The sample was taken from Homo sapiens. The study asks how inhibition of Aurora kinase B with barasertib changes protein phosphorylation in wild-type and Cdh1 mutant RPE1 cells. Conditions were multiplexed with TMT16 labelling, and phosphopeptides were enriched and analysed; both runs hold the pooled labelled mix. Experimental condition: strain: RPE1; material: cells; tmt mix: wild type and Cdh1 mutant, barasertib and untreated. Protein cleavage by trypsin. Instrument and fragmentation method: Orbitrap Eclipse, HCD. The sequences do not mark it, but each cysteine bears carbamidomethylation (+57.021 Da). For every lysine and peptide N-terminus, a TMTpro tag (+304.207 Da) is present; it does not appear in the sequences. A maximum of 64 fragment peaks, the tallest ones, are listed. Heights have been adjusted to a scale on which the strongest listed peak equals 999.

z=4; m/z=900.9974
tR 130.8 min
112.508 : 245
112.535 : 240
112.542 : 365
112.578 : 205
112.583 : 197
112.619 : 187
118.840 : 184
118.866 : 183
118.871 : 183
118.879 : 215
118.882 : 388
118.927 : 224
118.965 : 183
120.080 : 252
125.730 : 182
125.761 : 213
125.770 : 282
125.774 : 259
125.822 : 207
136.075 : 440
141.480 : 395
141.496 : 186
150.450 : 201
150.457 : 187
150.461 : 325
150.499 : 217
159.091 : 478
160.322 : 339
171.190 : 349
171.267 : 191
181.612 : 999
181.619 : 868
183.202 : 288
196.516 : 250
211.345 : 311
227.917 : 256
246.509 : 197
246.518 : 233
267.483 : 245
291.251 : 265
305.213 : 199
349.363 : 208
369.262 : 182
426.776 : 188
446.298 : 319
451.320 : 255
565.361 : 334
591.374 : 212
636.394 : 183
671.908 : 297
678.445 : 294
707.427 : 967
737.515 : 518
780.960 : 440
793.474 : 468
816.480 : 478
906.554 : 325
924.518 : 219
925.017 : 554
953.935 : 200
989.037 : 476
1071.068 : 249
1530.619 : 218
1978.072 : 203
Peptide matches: {"KPGPPWAAFATDEYQWLQIDLNK": "firm"}
Calculated monoisotopic mass: 3599.9598 Da | Intensity explained: 36% | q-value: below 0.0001 | Source protein: Discoidin, CUB and LCCL domain-containing protein 2 (DCBLD2, Q96PD2) | Protein positions: 335-357 | Neutral mass: 3599.960 Da
Explained peaks: 120.08 [imm. F], 136.08 [imm. Y], 159.09 [imm. W], 305.21 [cleaved tag], 369.26 [b1++], 446.30 [b3++], 451.32 [y1+], 565.36 [y2+], 636.39 [b6++], 671.91 [b7++], 678.45 [y3+], 707.43 [b8++], 737.52 [b1+], 780.96 [b9++], 793.47 [y4+], 816.48 [b10++], 906.55 [y5+], 924.52 [b12++], 989.04 [b13++]